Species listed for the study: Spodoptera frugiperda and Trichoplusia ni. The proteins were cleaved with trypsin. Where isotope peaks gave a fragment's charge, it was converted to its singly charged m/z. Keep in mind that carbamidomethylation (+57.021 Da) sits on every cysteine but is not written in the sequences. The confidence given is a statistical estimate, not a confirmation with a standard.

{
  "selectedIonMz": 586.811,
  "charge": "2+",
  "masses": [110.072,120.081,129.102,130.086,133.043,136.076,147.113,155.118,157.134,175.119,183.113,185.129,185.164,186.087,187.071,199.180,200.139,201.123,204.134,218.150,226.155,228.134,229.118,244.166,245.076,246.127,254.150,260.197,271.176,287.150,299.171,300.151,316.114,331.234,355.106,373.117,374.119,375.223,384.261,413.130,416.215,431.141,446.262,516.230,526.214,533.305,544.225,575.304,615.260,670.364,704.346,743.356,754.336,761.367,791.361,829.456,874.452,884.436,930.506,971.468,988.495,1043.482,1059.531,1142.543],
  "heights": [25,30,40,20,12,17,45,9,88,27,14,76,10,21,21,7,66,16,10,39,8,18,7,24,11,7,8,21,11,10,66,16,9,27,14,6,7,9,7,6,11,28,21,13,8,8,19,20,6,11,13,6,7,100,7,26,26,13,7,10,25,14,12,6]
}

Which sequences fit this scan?
LANLGEEDIAK
Match probability: 99%
Other contenders: nothing close

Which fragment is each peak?
129.102 [y1-H2O], 130.086 [y1-NH3], 147.113 [y1], 157.134 [a2], 185.129 [b2], 186.087 [internal-AN], 187.071 [internal-GE], 200.139 [y2-H2O], 201.123 [y2-NH3], 218.150 [y2], 228.134 [internal-NL], 229.118 [internal-DI], 245.076 [internal-ED], 271.176 [a3], 299.171 [b3], 316.114 [internal-GEE], 331.234 [y3], 374.119 [internal-EED], 431.141 [internal-GEED], 446.262 [y4], 575.304 [y5], 704.346 [y6], 743.356 [y7-H2O], 761.367 [y7], 874.452 [y8], 971.468 [y9-NH3], 988.495 [y9], 1059.531 [y10]

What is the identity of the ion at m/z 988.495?
The m/z 988.495 peak is y9, meaning the last 9 residues (NLGEEDIAK), charge 1+.

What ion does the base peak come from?
m/z 761.367 is identified as y7, representing the last 7 residues (GEEDIAK), charge 1+.